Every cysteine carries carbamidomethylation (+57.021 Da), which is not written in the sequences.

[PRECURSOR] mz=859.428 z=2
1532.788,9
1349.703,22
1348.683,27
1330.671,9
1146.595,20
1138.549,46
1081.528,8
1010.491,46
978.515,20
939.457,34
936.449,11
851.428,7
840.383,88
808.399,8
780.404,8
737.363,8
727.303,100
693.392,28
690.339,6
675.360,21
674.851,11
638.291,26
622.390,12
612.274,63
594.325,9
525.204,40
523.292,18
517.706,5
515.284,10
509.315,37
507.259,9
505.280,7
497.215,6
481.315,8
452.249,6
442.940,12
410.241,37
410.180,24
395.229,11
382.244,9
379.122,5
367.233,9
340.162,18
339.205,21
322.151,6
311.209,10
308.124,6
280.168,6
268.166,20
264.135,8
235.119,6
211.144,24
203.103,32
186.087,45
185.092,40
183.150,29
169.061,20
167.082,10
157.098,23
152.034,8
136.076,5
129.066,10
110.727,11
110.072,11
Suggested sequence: GQPSPLGAAVIN[Deamidated]GSQHPS 99%
Molecular formula: C73H116N22O26; Theoretical neutral mass: 1716.8431 Da; Bonds covered: 11 of 17; Species: Homo sapiens; Measured neutral mass: 1716.841 Da; Residues whose order the peaks leave open: G1-Q2, P3-S4, P5-L6, G13-Q15, P17-S18
Matched peaks:
1532.788,9 "none"
1349.703,22 "none"
1348.683,27 "y14"
1330.671,9 "y14-H2O"
1146.595,20 "none"
1138.549,46 "y12"
1081.528,8 "y11"
1010.491,46 "y10"
978.515,20 "none"
939.457,34 "y9"
936.449,11 "none"
851.428,7 "none"
840.383,88 "y8"
808.399,8 "none"
780.404,8 "none"
737.363,8 "none"
727.303,100 "y7"
693.392,28 "none"
690.339,6 "none"
675.360,21 "none"
674.851,11 "y14++"
638.291,26 "none"
622.390,12 "none"
612.274,63 "y6"
594.325,9 "none"
525.204,40 "none"
523.292,18 "internal-PSPLGA"
517.706,5 "none"
515.284,10 "none"
509.315,37 "none"
507.259,9 "none"
505.280,7 "none"
497.215,6 "none"
481.315,8 "none"
452.249,6 "internal-PSPLG"
442.940,12 "none"
410.241,37 "internal-PLGAA"
410.180,24 "internal-GSQH"
395.229,11 "internal-PSPL"
382.244,9 "none"
379.122,5 "none"
367.233,9 "none"
340.162,18 "y3"
339.205,21 "internal-PLGA"
322.151,6 "y3-H2O"
311.209,10 "none"
308.124,6 "none"
280.168,6 "none"
268.166,20 "internal-PLG"
264.135,8 "none"
235.119,6 "internal-HP"
211.144,24 "internal-PL"
203.103,32 "y2"
186.087,45 "b2"
185.092,40 "y2-H2O"
183.150,29 "internal-PL-CO"
169.061,20 "b2-NH3"
167.082,10 "none"
157.098,23 "none"
152.034,8 "none"
136.076,5 "none"
129.066,10 "internal-GA"
110.727,11 "none"
110.072,11 "H immonium"

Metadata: The sample was taken from Homo sapiens. Precursors were fragmented using HCD.